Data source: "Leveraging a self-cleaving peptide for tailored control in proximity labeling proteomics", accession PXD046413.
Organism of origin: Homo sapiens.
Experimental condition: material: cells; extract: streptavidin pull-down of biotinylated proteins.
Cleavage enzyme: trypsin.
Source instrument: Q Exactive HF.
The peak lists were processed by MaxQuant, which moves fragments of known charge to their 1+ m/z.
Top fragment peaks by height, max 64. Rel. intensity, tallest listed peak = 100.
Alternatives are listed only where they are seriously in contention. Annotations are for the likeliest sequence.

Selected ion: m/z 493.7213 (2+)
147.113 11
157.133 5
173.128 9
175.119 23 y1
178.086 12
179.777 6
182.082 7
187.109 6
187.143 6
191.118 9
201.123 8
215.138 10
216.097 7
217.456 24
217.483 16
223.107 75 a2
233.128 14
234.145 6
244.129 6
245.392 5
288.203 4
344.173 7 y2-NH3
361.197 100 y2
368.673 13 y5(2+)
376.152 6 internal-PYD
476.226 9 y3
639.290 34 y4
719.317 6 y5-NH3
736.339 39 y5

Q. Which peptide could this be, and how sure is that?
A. SYPYDWR
How sure: confident, 99%

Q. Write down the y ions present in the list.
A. y1, y2, y3, y4 and y5.

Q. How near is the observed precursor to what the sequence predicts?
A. Theoretical m/z 493.7220; mass error -1.4 ppm.

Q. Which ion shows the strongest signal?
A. m/z 361.197 is assigned as y2, that is, the last 2 residues (WR), charge 1+.